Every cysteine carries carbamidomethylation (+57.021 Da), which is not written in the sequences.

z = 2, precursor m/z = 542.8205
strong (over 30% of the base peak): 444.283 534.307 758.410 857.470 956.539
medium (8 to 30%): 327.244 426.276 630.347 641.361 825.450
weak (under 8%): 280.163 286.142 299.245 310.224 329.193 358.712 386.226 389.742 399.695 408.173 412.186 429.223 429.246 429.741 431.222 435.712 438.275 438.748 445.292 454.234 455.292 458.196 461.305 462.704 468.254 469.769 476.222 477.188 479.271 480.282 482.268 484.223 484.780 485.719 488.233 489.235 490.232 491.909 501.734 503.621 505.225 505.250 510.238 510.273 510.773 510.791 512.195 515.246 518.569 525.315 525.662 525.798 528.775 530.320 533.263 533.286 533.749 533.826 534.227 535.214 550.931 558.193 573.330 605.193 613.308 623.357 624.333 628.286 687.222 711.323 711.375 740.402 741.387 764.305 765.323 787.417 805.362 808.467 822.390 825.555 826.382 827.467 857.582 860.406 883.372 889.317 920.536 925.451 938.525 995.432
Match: KVVQGEPSLK
Match confidence: 0.99
PTMs: none
Calculated mass: 1083.6288 Da
Intensity explained: 54%
Protein: Polymeric immunoglobulin receptor (PIGR, P81265)
Protein positions: 455-464
Taxon: Bos taurus
Termini: one end was not made by the enzyme
Order not fixed by the main ion series: P7-S8
Fragment annotation:
y8: 857.470
y7: 758.410
precursor-NH3^2+: 534.307
y4: 444.283
y9: 956.539
y6: 630.347
b8: 825.450
b6: 641.361
y4-H2O: 426.276
b3: 327.244
y8^2+: 429.246
precursor-H2O^2+: 533.826
b9: 938.525
a3: 299.245
b9^2+: 469.769
b4-NH3: 438.275
y6-NH3: 613.308
internal QGEP: 412.186
b6-H2O: 623.357
b4: 455.292
y5: 573.330
y7-H2O: 740.402
y7-NH3: 741.387
b9-H2O: 920.536
b6-NH3: 624.333

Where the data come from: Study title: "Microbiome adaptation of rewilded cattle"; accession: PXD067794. Derived from Bos taurus. Sample details: material: feces; setting: rewilded free-ranging herd, forest and coastal foraging; extract: microbial cell protein, in-gel tryptic digest. The digest was prepared with trypsin. Recorded on timsTOF Pro.